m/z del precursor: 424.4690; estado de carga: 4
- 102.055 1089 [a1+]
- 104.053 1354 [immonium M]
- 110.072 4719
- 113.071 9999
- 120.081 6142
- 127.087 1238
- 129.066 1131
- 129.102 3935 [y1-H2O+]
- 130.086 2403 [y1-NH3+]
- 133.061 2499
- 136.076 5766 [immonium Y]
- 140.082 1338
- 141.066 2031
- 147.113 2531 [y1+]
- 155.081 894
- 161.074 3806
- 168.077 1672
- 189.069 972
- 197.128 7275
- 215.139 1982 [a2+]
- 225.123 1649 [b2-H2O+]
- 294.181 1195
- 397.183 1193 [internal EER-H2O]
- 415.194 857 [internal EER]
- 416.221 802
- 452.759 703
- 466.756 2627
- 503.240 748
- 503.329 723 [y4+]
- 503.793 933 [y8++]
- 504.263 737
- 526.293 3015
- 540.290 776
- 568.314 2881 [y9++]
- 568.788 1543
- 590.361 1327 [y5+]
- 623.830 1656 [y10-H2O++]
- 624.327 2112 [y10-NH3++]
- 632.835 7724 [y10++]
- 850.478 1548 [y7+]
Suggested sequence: ELGMEERPYSSRLK (99%)
Elemental formula: C72H119N21O24S
Precursor error: +0.7 ppm
Backbone bonds with an ion: 7 of 13
Source protein: ADP-ribosylhydrolase ARH3 (Adprs, Q8CG72)
Taxon: Mus musculus
Neutral mass: 1693.847 Da
Order not shown by the fragments: E1-M4, P8-Y9, S11-L13

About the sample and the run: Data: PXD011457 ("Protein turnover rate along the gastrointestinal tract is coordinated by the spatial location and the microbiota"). Sample species: Mus musculus. The sample: fraction: SAX fraction pH 11. Protease: trypsin. The spectra were recorded with HCD fragmentation.